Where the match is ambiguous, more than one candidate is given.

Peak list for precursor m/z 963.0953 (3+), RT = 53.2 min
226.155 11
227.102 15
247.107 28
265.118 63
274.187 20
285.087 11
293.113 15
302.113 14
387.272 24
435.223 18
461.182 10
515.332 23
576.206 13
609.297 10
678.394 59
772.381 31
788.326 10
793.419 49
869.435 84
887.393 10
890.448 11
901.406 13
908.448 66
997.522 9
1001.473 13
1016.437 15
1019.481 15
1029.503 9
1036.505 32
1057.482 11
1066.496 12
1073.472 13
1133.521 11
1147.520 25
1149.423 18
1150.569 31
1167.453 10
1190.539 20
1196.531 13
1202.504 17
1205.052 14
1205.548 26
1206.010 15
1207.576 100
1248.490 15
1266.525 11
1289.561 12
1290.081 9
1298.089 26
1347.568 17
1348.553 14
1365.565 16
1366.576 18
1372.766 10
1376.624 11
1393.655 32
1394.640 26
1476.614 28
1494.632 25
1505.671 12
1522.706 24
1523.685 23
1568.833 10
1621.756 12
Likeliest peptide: EYWDYESH[+57.0215]VVEWGNQDDYQLVR, likely, 70% / something unlisted, long shot, 30%
Marked peaks:
274.187  y2 +VR
387.272  y3 +L
515.332  y4 +Q
678.394  y5 +Y
793.419  y6 +D
908.448  y7 +D
1036.505  y8 +Q
1150.569  y9 +N
1207.576  y10 +G
1393.655  y11 +W
1522.706  y12 +E
1621.756  y13 +V
1001.473  y16^2 +SH[+57.0215]V
1147.520  y18^2 +YE
1205.052  y19^2 +D
1298.089  y20^2 +W
293.113  b2 +EY
1167.453  b8
1266.525  b9 +V
1365.565  b10 +V
1494.632  b11 +E
890.448  y7-18
1019.481  y8-17
1133.521  y9-17
1190.539  y10-17
1376.624  y11-17
1505.671  y12-17
1057.482  y17-17^2
1196.531  y19-17^2
1289.561  y20-17^2
461.182  b3-18
576.206  b4-18
1149.423  b8-18
1248.490  b9-18
1347.568  b10-18
1476.614  b11-18
1348.553  b21-17^2
265.118  a2
302.113  int(WD)
1205.548  y19^2+i
1366.576  b10+i

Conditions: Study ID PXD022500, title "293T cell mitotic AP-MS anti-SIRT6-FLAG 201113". The sample was prepared from Homo sapiens. Recorded for this sample: strain: HEK293T; material: cells; treatment: paclitaxel (mitotic arrest); time: mitosis; medium: DMEM with 10% fetal bovine serum; extract: anti-FLAG immunoprecipitation, in-gel digest. Protease used: trypsin. MS instrument: Q Exactive HF | fragmentation: HCD.